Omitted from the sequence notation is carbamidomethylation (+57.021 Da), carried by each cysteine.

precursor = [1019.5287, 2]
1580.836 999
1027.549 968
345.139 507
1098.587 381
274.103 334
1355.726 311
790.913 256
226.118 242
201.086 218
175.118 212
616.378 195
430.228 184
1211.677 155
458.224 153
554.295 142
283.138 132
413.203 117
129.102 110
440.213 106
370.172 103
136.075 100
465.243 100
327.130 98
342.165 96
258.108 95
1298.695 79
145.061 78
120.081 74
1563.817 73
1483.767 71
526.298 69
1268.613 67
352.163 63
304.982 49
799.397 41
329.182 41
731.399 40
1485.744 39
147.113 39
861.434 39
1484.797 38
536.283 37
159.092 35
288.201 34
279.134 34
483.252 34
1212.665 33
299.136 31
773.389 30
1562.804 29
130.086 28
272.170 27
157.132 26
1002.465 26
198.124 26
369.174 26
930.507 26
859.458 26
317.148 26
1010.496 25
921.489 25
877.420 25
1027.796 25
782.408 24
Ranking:
#1 SGEALPQGSLAPAQDSQLIR (prob. 99%)
Mods: none | Calculated mass: 2037.0491 Da | Precursor error: -3.1 ppm | Share of listed intensity explained: 81% | Bond coverage: 16 of 19 | From protein: Ubiquilin-3 (Ubqln3, Q8C5U9) | Residues: 4-23 | Precursor neutral mass: 2037.043 Da
Fragment ions:
145.061  b2+
175.118  y1+
198.124  int(PQ-CO)
201.086  int(EA)
226.118  int(PQ)
258.108  int(GEA)
274.103  b3+
283.138  int(PQG)
288.201  y2+
327.130  b4-H2O+
329.182  int(SQL)
345.139  b4+
370.172  int(PQGS)
430.228  a5+
440.213  b5-H2O+
458.224  b5+
483.252  int(PQGSL)
554.295  int(PQGSLA)
616.378  y5+
731.399  y6+
782.408  y15-NH3++
790.913  y15++
859.458  y7+
930.507  y8+
1027.549  y9+
1098.587  y10+
1211.677  y11+
1298.695  y12+
1355.726  y13+
1483.767  y14+
1562.804  y15-H2O+
1563.817  y15-NH3+
1580.836  y15+

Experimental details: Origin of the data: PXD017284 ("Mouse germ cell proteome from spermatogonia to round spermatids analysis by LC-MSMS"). Sampled organism(s): Mus musculus. Conditions of this sample: material: male germ cells; time: round spermatids; fraction: fraction 1. Digestion was done with trypsin. These are HCD spectra acquired on Q Exactive HF.